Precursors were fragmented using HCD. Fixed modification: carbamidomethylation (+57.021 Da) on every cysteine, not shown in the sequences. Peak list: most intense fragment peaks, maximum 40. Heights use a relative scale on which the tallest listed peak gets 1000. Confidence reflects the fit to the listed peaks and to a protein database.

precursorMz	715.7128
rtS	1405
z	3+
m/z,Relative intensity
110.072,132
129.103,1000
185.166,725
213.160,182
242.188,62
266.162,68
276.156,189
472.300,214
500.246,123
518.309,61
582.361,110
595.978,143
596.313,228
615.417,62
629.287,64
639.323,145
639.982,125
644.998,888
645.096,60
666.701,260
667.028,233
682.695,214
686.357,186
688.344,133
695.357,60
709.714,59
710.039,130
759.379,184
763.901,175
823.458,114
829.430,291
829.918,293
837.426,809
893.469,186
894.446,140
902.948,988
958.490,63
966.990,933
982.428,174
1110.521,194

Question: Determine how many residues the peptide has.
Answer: Length: 19 residues.

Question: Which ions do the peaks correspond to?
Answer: 110.072 (imm. H), 185.166 (a2+), 213.160 (b2+), 242.188 (internal IK), 266.162 (internal HK), 276.156 (y2+), 472.300 (b4+), 500.246 (y4+), 518.309 (b10++), 582.361 (b11++), 629.287 (y5+), 644.998 (y17+++), 682.695 (y18+++), 688.344 (y11++), 709.714 (precursor-H2O+++), 710.039 (precursor-NH3+++), 759.379 (y13++), 823.458 (b15++), 837.426 (y15++), 902.948 (y16++), 958.490 (y17-NH3++), 966.990 (y17++), 982.428 (y8+), 1110.521 (y9+)

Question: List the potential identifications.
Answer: VIKMGVAAHKKSHEESHKE (prob. 99%)